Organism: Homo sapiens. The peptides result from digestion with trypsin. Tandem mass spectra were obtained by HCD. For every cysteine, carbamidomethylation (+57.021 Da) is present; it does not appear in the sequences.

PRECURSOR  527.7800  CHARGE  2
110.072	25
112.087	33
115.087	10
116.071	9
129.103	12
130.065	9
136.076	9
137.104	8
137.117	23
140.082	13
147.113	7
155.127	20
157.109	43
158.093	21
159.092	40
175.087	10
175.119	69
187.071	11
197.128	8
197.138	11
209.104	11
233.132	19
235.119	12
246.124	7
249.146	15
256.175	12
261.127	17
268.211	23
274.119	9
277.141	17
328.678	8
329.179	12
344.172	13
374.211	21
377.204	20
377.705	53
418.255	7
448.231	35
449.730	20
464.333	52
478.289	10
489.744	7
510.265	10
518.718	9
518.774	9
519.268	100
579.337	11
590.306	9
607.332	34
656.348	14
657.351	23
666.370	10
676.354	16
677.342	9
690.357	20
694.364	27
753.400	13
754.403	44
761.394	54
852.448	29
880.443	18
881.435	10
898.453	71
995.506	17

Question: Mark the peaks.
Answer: 175.119 is y1 +R, 448.231 is y3 +SW, 690.357 is y5 +LE, 761.394 is y6 +A, 898.453 is y7 +H, 449.730 is y7++, 478.289 is b4, 607.332 is b5 +E, 694.364 is b6 +S, 880.443 is b7 +W, 157.109 is y1-H2O, 158.093 is y1-NH3, 344.172 is y2-NH3, 881.435 is y7-NH3, 277.141 is b2-NH3, 590.306 is b5-NH3, 676.354 is b6-H2O, 677.342 is b6-NH3, 579.337 is a5, 666.370 is a6, 852.448 is a7, 518.774 is precursor-H2O++, 519.268 is precursor-NH3++, 209.104 is int(HA), 246.124 is int(SW-CO), 274.119 is int(SW), 110.072 is Imm-H, 112.087 is Imm-R-NH3, 159.092 is Imm-W

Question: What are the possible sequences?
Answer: RHALESWR
Probability correct: 0.99
Not ruled out: none in contention

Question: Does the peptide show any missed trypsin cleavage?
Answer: Yes; the enzyme missed 1, after R1.

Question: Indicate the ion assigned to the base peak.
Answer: The ion observed at m/z 519.268 is precursor-NH3++. It represents the whole peptide after loss of ammonia.